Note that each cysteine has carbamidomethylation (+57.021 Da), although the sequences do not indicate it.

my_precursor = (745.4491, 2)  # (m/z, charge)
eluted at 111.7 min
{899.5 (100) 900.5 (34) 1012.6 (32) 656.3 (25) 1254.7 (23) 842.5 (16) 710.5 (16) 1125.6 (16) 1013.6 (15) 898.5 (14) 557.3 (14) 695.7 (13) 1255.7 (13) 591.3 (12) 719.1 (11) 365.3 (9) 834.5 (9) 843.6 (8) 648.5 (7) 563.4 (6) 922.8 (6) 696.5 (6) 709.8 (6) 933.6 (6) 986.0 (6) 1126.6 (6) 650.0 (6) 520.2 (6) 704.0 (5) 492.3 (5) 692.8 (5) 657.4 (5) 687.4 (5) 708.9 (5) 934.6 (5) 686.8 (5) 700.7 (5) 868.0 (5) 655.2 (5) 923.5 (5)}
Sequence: VK[+8.0142]ELLGWVSTLAR[+10.0083] (prob. 0.99)
Formula: C56[13C]12H114N12[15N]6O18 | Theoretical neutral mass: 1488.8783 Da | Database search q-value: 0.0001 | Species: Homo sapiens | Neutral mass: 1488.884 Da | Order not fixed by the main ion series: S9-R13
Assignments: 557.3 is y5, 656.3 is y6, 842.5 is y7, 899.5 is y8, 1012.6 is y9, 1125.6 is y10, 1254.7 is y11, 695.7 is y12^2, 365.3 is b3, 591.3 is b5, 648.5 is b6, 834.5 is b7, 933.6 is b8, 657.4 is y6+i, 843.6 is y7+i, 900.5 is y8+i, 1013.6 is y9+i, 1126.6 is y10+i, 1255.7 is y11+i

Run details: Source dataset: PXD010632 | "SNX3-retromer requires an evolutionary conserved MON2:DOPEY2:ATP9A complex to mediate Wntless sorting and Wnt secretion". Organism of origin: Homo sapiens. The study identifies interaction partners of the retromer-associated sorting nexin SNX3 in human cells to understand how SNX3-retromer sorts the Wnt chaperone Wntless. GFP, GFP-SNX3 and GFP-SNX12 expressing RPE-1 cells were SILAC-labelled, immunoisolated with GFP traps, pooled and analysed together in one multiplexed LC-MS/MS dataset. Conditions of this sample: strain: RPE-1; material: cell lysate; extract: GFP nanotrap immunoprecipitation; silac channels: GFP (light), GFP-SNX3 (medium), GFP-SNX12 (heavy). Proteolysis: trypsin. Measured on LTQ Orbitrap Velos (CID). Fragment m/z values are accurate only to about 0.5.